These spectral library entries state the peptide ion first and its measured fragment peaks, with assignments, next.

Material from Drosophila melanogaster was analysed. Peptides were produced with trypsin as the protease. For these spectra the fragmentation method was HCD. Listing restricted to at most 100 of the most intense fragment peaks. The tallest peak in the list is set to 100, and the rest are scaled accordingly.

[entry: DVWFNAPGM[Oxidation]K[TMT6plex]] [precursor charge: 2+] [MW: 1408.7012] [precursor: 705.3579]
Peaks
mass 110.072 y 1
mass 120.081 y 7 assignment immonium F
mass 132.081 y 5
mass 141.103 y 1 assignment int(AP-CO)
mass 155.082 y 1 assignment int(PG)
mass 158.093 y 1 assignment int(NA-CO)
mass 159.092 y 100 assignment immonium W
mass 169.098 y 2 assignment int(AP)
mass 170.060 y 3
mass 173.150 y 1
mass 175.120 y 2
mass 186.088 y 4 assignment int(NA)
mass 187.087 y 6
mass 187.108 y 13 assignment a2
mass 215.103 y 6 assignment b2
mass 217.098 y 1
mass 227.855 y 2
mass 230.170 y 15 assignment cleaved tag
mass 234.128 y 2
mass 245.093 y 1
mass 261.139 y 2
mass 262.119 y 7 assignment int(FN)
mass 273.213 y 2
mass 284.125 y 1
mass 286.155 y 2 assignment int(VW)
mass 288.135 y 1
mass 288.236 y 1
mass 289.134 y 5
mass 301.115 y 2
mass 301.245 y 2
mass 306.161 y 8 assignment int(WF-CO)
mass 307.199 y 3
mass 317.129 y 1
mass 333.157 y 4 assignment int(FNA)
mass 334.156 y 5 assignment int(WF)
mass 339.197 y 9
mass 356.161 y 1
mass 376.277 y 11 assignment y1
mass 401.183 y 7 assignment b3
mass 431.175 y 3
mass 448.201 y 4 assignment int(WFN)
mass 455.263 y 1
mass 459.315 y 5 assignment y2-CH4SO
mass 474.214 y 2
mass 516.335 y 9 assignment y3-CH4SO
mass 523.312 y 3 assignment y2
mass 541.365 y 1
mass 548.253 y 1 assignment b4
mass 580.334 y 6 assignment y3
mass 586.367 y 2
mass 612.387 y 1
mass 613.389 y 64 assignment y4-CH4SO
mass 662.364 y 2
mass 677.388 y 17 assignment y4
mass 684.427 y 11 assignment y5-CH4SO
mass 733.334 y 1 assignment b6
mass 748.427 y 2 assignment y5
mass 771.449 y 2
mass 781.443 y 3
mass 798.470 y 9 assignment y6-CH4SO
mass 809.440 y 1
mass 862.472 y 2 assignment y6
mass 928.516 y 2
mass 945.542 y 3 assignment y7-CH4SO
Estimated confidence: almost certain, 99%

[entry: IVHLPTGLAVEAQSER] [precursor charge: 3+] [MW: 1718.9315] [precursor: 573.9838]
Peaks
mass 110.072 y 50 assignment immonium H
mass 112.087 y 7 assignment immonium R-NH3
mass 115.087 y 7
mass 116.071 y 12
mass 120.081 y 35
mass 133.061 y 10
mass 136.076 y 22
mass 143.118 y 14
mass 146.093 y 18
mass 147.113 y 13
mass 155.082 y 6
mass 158.093 y 13 assignment y1-NH3
mass 171.077 y 24
mass 171.113 y 11
mass 173.056 y 6
mass 173.150 y 6
mass 175.119 y 45 assignment y1
mass 183.077 y 6
mass 186.088 y 5
mass 189.087 y 24
mass 199.072 y 11
mass 200.104 y 6
mass 201.124 y 12
mass 212.103 y 10
mass 216.098 y 6
mass 217.082 y 41
mass 223.156 y 7
mass 226.083 y 10
mass 227.067 y 6
mass 229.119 y 8
mass 229.167 y 12
mass 230.170 y 99
mass 234.109 y 14
mass 239.114 y 10
mass 240.098 y 27
mass 244.093 y 21
mass 248.181 y 7
mass 251.150 y 9
mass 257.125 y 13
mass 258.146 y 8
mass 265.130 y 5
mass 269.125 y 7
mass 272.172 y 32
mass 283.104 y 9
mass 287.136 y 5 assignment y2-NH3
mass 300.132 y 5
mass 313.244 y 10
mass 327.131 y 16 assignment int(QSE-H2O)
mass 330.271 y 8
mass 343.255 y 7
mass 345.141 y 27 assignment int(QSE)
mass 349.115 y 8
mass 350.219 y 62 assignment b3
mass 362.168 y 8
mass 374.168 y 8 assignment y3-NH3
mass 375.273 y 14
mass 376.277 y 93
mass 377.240 y 8
mass 378.214 y 7
mass 386.262 y 7
mass 391.194 y 15 assignment y3
mass 393.227 y 9
mass 394.137 y 6
mass 409.206 y 6
mass 448.745 y 7
mass 457.258 y 17
mass 463.304 y 24 assignment b4
mass 487.310 y 23
mass 502.227 y 6 assignment y4-NH3
mass 503.333 y 10
mass 504.336 y 41
mass 519.253 y 12 assignment y4
mass 540.304 y 13
mass 590.291 y 33 assignment y5
mass 601.353 y 10 assignment b12 2+
mass 611.340 y 13
mass 616.388 y 12
mass 617.376 y 7
mass 618.379 y 24
mass 658.373 y 20
mass 674.400 y 22
mass 675.401 y 100
mass 682.376 y 10
mass 701.321 y 5 assignment y6-H2O
mass 718.430 y 11 assignment b7
mass 719.333 y 43 assignment y6
mass 729.473 y 6
mass 785.441 y 6
mass 786.434 y 20
mass 802.455 y 6
mass 803.461 y 25
mass 818.402 y 15 assignment y7
mass 831.509 y 11 assignment b8
mass 889.440 y 8 assignment y8
mass 902.550 y 7 assignment b9
mass 914.494 y 7
mass 988.587 y 6
mass 989.588 y 7
mass 991.600 y 6
mass 992.599 y 8
Estimated confidence: almost certain, 99%

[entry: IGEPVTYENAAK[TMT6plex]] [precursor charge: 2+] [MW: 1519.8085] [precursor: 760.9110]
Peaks
mass 110.071 y 25
mass 112.087 y 4
mass 115.087 y 7
mass 116.071 y 6
mass 120.081 y 19
mass 136.076 y 22 assignment immonium Y
mass 143.118 y 7 assignment a2
mass 147.113 y 12
mass 158.093 y 4
mass 169.134 y 73
mass 171.113 y 24 assignment b2
mass 173.092 y 5
mass 173.150 y 10
mass 175.119 y 22
mass 176.160 y 7
mass 186.153 y 6
mass 187.072 y 8
mass 188.160 y 6
mass 197.129 y 43
mass 199.072 y 4
mass 199.108 y 6
mass 201.124 y 8
mass 204.135 y 4
mass 213.087 y 5
mass 218.150 y 6
mass 226.119 y 4
mass 227.103 y 19
mass 227.858 y 6
mass 230.170 y 100 assignment cleaved tag
mass 231.098 y 5
mass 237.123 y 15
mass 240.135 y 5
mass 244.093 y 4
mass 244.166 y 4
mass 248.181 y 8
mass 258.145 y 7
mass 265.118 y 11
mass 273.213 y 6
mass 280.166 y 22
mass 284.124 y 15
mass 293.113 y 5
mass 298.177 y 24
mass 300.156 y 8 assignment b3
mass 343.255 y 4
mass 345.198 y 25
mass 376.276 y 61 assignment y1
mass 443.231 y 4
mass 446.245 y 11
mass 447.313 y 45 assignment y2
mass 448.224 y 4
mass 474.241 y 22
mass 505.319 y 14
mass 517.283 y 4
mass 518.351 y 18 assignment y3
mass 545.279 y 13
mass 576.284 y 9
mass 615.366 y 5 assignment y4-NH3
mass 616.370 y 6
mass 618.404 y 10
mass 632.394 y 28 assignment y4
mass 646.327 y 8
mass 721.886 y 7
mass 740.351 y 4
mass 743.424 y 4 assignment y5-H2O
mass 745.425 y 7
mass 747.444 y 5
mass 748.449 y 6
mass 752.905 y 12
mass 775.370 y 14
mass 776.371 y 19
mass 802.391 y 6
mass 868.393 y 6
mass 869.395 y 10
mass 876.419 y 5
mass 877.420 y 7
mass 877.491 y 5
mass 904.411 y 22
mass 905.414 y 28
mass 924.499 y 10 assignment y6
mass 925.503 y 26
mass 930.448 y 5
mass 978.539 y 8
mass 1017.499 y 7
mass 1018.501 y 11
mass 1025.548 y 10 assignment y7
mass 1026.551 y 25
mass 1027.554 y 28
mass 1048.573 y 4
mass 1049.579 y 8
mass 1125.620 y 5
mass 1147.540 y 13
mass 1165.552 y 5
mass 1178.620 y 6
mass 1222.669 y 4
mass 1293.647 y 10
mass 1347.665 y 6
mass 1350.684 y 5
mass 1364.687 y 24
mass 1367.689 y 18
mass 1368.691 y 24
Estimated confidence: almost certain, 99%

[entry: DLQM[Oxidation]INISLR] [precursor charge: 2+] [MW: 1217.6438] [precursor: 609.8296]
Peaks
mass 112.087 y 4 assignment immonium R-NH3
mass 115.087 y 2
mass 116.071 y 4
mass 120.081 y 29
mass 136.076 y 18
mass 138.092 y 2
mass 141.103 y 7
mass 146.060 y 2
mass 156.102 y 6
mass 157.109 y 3 assignment y1-H2O
mass 158.093 y 12 assignment y1-NH3
mass 166.098 y 3
mass 167.082 y 8
mass 169.134 y 2
mass 173.129 y 7
mass 175.119 y 49 assignment y1
mass 178.050 y 2
mass 181.061 y 3
mass 183.113 y 10
mass 184.097 y 3
mass 184.108 y 3
mass 194.093 y 3
mass 195.077 y 16
mass 200.140 y 7 assignment int(IN-CO)
mass 201.124 y 100 assignment a2
mass 203.118 y 5
mass 206.082 y 3
mass 211.108 y 3 assignment b2-H2O
mass 212.103 y 4
mass 217.082 y 6
mass 228.135 y 15 assignment int(IN)
mass 229.119 y 17 assignment b2
mass 230.170 y 7
mass 233.092 y 2
mass 233.132 y 3
mass 233.165 y 4
mass 242.151 y 3 assignment int(LQ)
mass 243.145 y 3
mass 245.077 y 3
mass 245.124 y 3
mass 246.145 y 5
mass 251.103 y 29
mass 251.121 y 3
mass 252.134 y 3
mass 258.091 y 2
mass 259.075 y 11
mass 262.151 y 3
mass 270.145 y 2
mass 271.177 y 6 assignment y2-NH3
mass 276.102 y 6 assignment int(QM[Oxidation])
mass 279.098 y 7
mass 280.166 y 3
mass 288.119 y 4
mass 288.204 y 8 assignment y2
mass 297.156 y 3 assignment int(NIS-H2O)
mass 311.172 y 5
mass 315.167 y 2 assignment int(NIS)
mass 339.167 y 3 assignment b3-H2O
mass 340.198 y 2
mass 344.165 y 2
mass 357.177 y 13 assignment b3
mass 358.209 y 9 assignment y3-NH3
mass 375.236 y 22 assignment y3
mass 410.241 y 3
mass 415.287 y 4
mass 417.181 y 3
mass 419.160 y 3
mass 422.204 y 3
mass 435.272 y 14
mass 446.273 y 10
mass 454.770 y 9
mass 486.769 y 5 assignment y8-H2O 2+
mass 488.320 y 15 assignment y4
mass 504.213 y 5 assignment b4
mass 504.294 y 6
mass 544.812 y 13
mass 561.301 y 3
mass 584.325 y 9
mass 585.334 y 16 assignment y5-NH3
mass 602.363 y 42 assignment y5
mass 613.331 y 5
mass 627.367 y 3
mass 628.372 y 3
mass 653.349 y 3
mass 662.348 y 9
mass 698.421 y 3 assignment y6-NH3
mass 715.447 y 43 assignment y6
mass 725.432 y 6
mass 742.422 y 4
mass 771.461 y 7
mass 781.457 y 4
mass 793.389 y 7
mass 798.485 y 45 assignment y7-CH4SO
mass 841.490 y 4
mass 862.483 y 6 assignment y7
mass 908.533 y 2
mass 909.517 y 17
mass 926.544 y 25 assignment y8-CH4SO
mass 940.456 y 4
mass 990.543 y 2 assignment y8
Estimated confidence: almost certain, 99%

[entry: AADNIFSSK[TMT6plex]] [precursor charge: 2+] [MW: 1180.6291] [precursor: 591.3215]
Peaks
mass 102.055 y 3
mass 104.053 y 34
mass 110.072 y 3
mass 112.087 y 3
mass 112.112 y 9
mass 115.087 y 34 assignment a2
mass 120.081 y 15 assignment immonium F
mass 120.742 y 3
mass 136.076 y 9
mass 138.607 y 3
mass 140.071 y 6
mass 141.066 y 25
mass 141.102 y 5
mass 143.082 y 52 assignment b2
mass 143.118 y 5
mass 155.118 y 6
mass 159.076 y 5
mass 167.045 y 5
mass 170.063 y 6
mass 172.116 y 3
mass 173.150 y 7
mass 175.071 y 3
mass 175.119 y 13
mass 175.156 y 4
mass 176.160 y 6
mass 183.113 y 12
mass 183.149 y 29
mass 185.056 y 22
mass 186.153 y 4
mass 187.071 y 8
mass 188.074 y 23
mass 188.160 y 7
mass 191.085 y 5
mass 195.077 y 8
mass 200.139 y 17
mass 202.082 y 19
mass 203.066 y 6
mass 211.144 y 14
mass 212.066 y 10
mass 213.051 y 8
mass 219.080 y 5
mass 227.066 y 6
mass 228.134 y 6
mass 230.077 y 56
mass 230.170 y 100 assignment cleaved tag
mass 233.095 y 22
mass 235.108 y 3
mass 237.124 y 3
mass 240.098 y 5 assignment b3-H2O
mass 245.077 y 4
mass 245.128 y 3
mass 248.181 y 5
mass 256.092 y 4
mass 258.108 y 32 assignment b3
mass 261.090 y 14
mass 265.118 y 4
mass 271.111 y 5
mass 280.129 y 7
mass 283.104 y 5
mass 284.088 y 8
mass 296.088 y 6
mass 298.140 y 16
mass 299.106 y 6
mass 301.114 y 22 assignment int(ADN)
mass 308.124 y 4
mass 314.098 y 8
mass 316.096 y 5
mass 326.134 y 5
mass 326.171 y 11
mass 327.130 y 25
mass 329.109 y 7
mass 331.254 y 7
mass 332.108 y 7
mass 334.107 y 4
mass 343.161 y 4 assignment int(DNI)
mass 344.157 y 3 assignment a4
mass 351.166 y 5
mass 355.124 y 8 assignment b4-NH3
mass 358.175 y 3
mass 369.176 y 10
mass 372.151 y 11 assignment b4
mass 376.117 y 9
mass 376.275 y 82 assignment y1
mass 397.171 y 3
mass 414.133 y 3
mass 422.203 y 3
mass 440.214 y 17
mass 445.137 y 4
mass 445.297 y 4 assignment y2-H2O
mass 463.308 y 40 assignment y2
mass 475.344 y 34
mass 520.330 y 3
mass 532.329 y 4 assignment y3-H2O
mass 550.340 y 68 assignment y3
mass 588.428 y 16
mass 679.398 y 7 assignment y4-H2O
mass 697.408 y 67 assignment y4
mass 707.393 y 5
mass 719.468 y 3
mass 810.492 y 7 assignment y5
Estimated confidence: almost certain, 99%

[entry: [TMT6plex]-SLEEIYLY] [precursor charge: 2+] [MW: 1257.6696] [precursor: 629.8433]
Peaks
mass 102.055 y 2 assignment immonium E
mass 106.017 y 1
mass 106.110 y 2
mass 113.181 y 1
mass 119.049 y 9
mass 119.832 y 1
mass 120.081 y 3
mass 120.730 y 2
mass 122.597 y 1
mass 136.076 y 81 assignment immonium Y
mass 138.593 y 2
mass 144.102 y 1
mass 147.044 y 2
mass 153.409 y 1
mass 154.812 y 1
mass 160.735 y 2
mass 165.055 y 7
mass 176.160 y 4
mass 182.081 y 8 assignment y1
mass 188.160 y 1
mass 188.641 y 1
mass 189.123 y 1
mass 199.120 y 1
mass 224.499 y 2
mass 230.170 y 18 assignment cleaved tag
mass 241.082 y 1
mass 249.160 y 6
mass 260.448 y 1
mass 270.198 y 1
mass 289.207 y 4 assignment a1
mass 295.165 y 2 assignment y2
mass 300.156 y 1
mass 308.406 y 1
mass 317.202 y 13 assignment b1
mass 337.760 y 1
mass 376.275 y 3
mass 379.919 y 1
mass 402.291 y 7 assignment a2
mass 412.276 y 2 assignment b2-H2O
mass 430.286 y 13 assignment b2
mass 489.359 y 1
mass 495.008 y 1
mass 507.631 y 1
mass 508.227 y 1
mass 509.574 y 1
mass 528.271 y 1
mass 531.334 y 10 assignment a3
mass 538.207 y 1
mass 541.319 y 2 assignment b3-H2O
mass 559.329 y 42 assignment b3
mass 634.057 y 1
mass 642.368 y 1
mass 660.377 y 28 assignment a4
mass 670.361 y 2 assignment b4-H2O
mass 688.372 y 100 assignment b4
mass 706.711 y 1
mass 755.448 y 1
mass 773.460 y 7 assignment a5
mass 799.280 y 1
mass 801.456 y 15 assignment b5
mass 849.463 y 1
mass 964.520 y 1 assignment b6
mass 1073.869 y 1
mass 1221.073 y 1
Estimated confidence: almost certain, 99%